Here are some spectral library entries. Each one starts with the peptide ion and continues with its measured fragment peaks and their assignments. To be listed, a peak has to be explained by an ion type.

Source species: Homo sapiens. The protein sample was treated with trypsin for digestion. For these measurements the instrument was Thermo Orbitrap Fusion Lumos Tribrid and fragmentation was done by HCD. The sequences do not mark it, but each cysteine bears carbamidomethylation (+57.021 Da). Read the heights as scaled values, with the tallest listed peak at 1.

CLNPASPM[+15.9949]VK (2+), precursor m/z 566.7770
84.081[0.39] = Imm-K-NH3
86.096[0.68] = Imm-L/I
129.102[0.24] = y1-H2O
130.086[0.12] = y1-NH3
133.043[0.38] = a1
147.113[0.20] = y1
246.126[1.00] = a2
274.122[0.31] = b2
388.164[0.19] = b3
426.271[0.22] = y4-CH4SO
490.271[0.46] = y4
577.299[0.15] = y5
648.340[0.10] = y6
681.395[0.21] = y7-CH4SO
745.388[0.28] = y7
Posterior probability: 95%
Could also be: CLNPASP[+15.9949]MVK (5%)

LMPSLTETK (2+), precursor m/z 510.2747
84.044[0.08] = Imm-E-H2O
84.081[0.22] = Imm-K-NH3
86.096[1.00] = Imm-L/I
102.055[0.07] = Imm-E
104.053[0.08] = Imm-M
129.102[0.25] = y1-H2O
130.086[0.17] = y1-NH3
147.113[0.28] = y1
217.137[0.61] = a2
245.132[0.04] = b2
248.160[0.25] = y2
280.165[0.10] = int. PSL-H2O
298.176[0.07] = int. PSL
359.194[0.09] = y3-H2O
388.213[0.29] = y7^2
478.252[0.20] = y4
528.264[0.11] = int. PSLTE
591.332[0.14] = y5
629.314[0.04] = int. PSLTET
660.357[0.05] = y6-H2O
678.365[0.36] = y6
757.406[0.06] = y7-H2O
775.417[0.37] = y7
Posterior probability: 99%

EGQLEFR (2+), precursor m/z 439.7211
84.044[0.67] = Imm-E-H2O
86.096[1.00] = Imm-L/I
101.071[0.33] = Imm-Q
102.055[0.27] = a1
120.081[0.19] = Imm-F
158.092[0.17] = y1-NH3
159.076[0.19] = a2
169.060[0.46] = b2-H2O
175.119[0.48] = y1
187.071[0.15] = b2
297.119[0.60] = b3-H2O
305.161[0.19] = y2-NH3
322.187[0.93] = y2
433.219[0.26] = y3-H2O
451.229[0.50] = y3
564.313[0.33] = y4
Posterior probability: 99%

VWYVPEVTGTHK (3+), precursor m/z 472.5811
102.055[0.19] = Imm-E
110.071[0.65] = Imm-H
129.102[0.96] = y1-H2O
130.087[0.20] = y1-NH3
136.075[1.00] = Imm-Y
147.112[0.51] = y1
159.091[0.55] = Imm-W
184.108[0.23] = y3-H2O^2
258.159[0.56] = a2
263.140[0.26] = y5-H2O^2
284.171[0.41] = y2
286.154[0.84] = b2
434.729[0.56] = y8^2
442.239[0.32] = y4
449.218[0.54] = b3
543.288[0.72] = y5
642.355[0.57] = y6
771.397[0.24] = y7
868.458[0.58] = y8
Posterior probability: 99%

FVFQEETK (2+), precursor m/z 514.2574
84.044[0.10] = Imm-E-H2O
84.081[0.09] = Imm-K-NH3
101.071[0.06] = Imm-Q
102.055[0.08] = Imm-E
120.080[1.00] = Imm-F
129.102[0.10] = y1-H2O
130.086[0.07] = y1-NH3
147.112[0.08] = y1
219.149[0.47] = a2
230.149[0.03] = y2-H2O
247.143[0.08] = b2
248.160[0.08] = y2
359.191[0.10] = y3-H2O
377.206[0.03] = y3
405.174[0.05] = int. FQE
488.234[0.06] = y4-H2O
506.246[0.10] = y4
534.216[0.03] = int. FQEE
617.271[0.04] = y5-NH3
634.303[0.05] = y5
781.371[0.15] = y6
Posterior probability: 99%